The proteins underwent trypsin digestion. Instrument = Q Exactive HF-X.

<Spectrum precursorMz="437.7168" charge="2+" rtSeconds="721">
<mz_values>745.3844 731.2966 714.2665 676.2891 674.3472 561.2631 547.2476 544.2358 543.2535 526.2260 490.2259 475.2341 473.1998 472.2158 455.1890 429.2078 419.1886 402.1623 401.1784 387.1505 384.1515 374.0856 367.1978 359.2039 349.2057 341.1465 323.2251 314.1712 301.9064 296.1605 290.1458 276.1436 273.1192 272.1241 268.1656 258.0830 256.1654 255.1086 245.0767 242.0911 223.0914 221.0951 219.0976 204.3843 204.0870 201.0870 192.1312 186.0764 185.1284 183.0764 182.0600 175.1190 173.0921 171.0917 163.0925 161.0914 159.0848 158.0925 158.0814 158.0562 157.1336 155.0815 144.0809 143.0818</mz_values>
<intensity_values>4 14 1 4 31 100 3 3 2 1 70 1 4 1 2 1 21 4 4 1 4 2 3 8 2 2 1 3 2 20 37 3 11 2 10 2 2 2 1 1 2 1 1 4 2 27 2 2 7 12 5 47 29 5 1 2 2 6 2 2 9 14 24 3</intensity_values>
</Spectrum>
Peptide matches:
1. (ac)-SALQEER: 0.95
Modified residues: acetylation on the N-terminus; Mass error: -0.2 ppm; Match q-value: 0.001; Residues the ladder does not order: Q4-E6
Fragment ions:
561.2631: y4
175.1190: y1
674.3472: y5
173.0921: a2
201.0870: b2
296.1605: b3-H2O
183.0764: b2-H2O
157.1336: internal-AL-CO
185.1284: internal-AL
158.0925: y1-NH3
745.3844: y6
544.2358: y4-NH3
314.1712: b3
543.2535: y4-H2O
387.1505: internal-QEE
429.2078: p-NH3++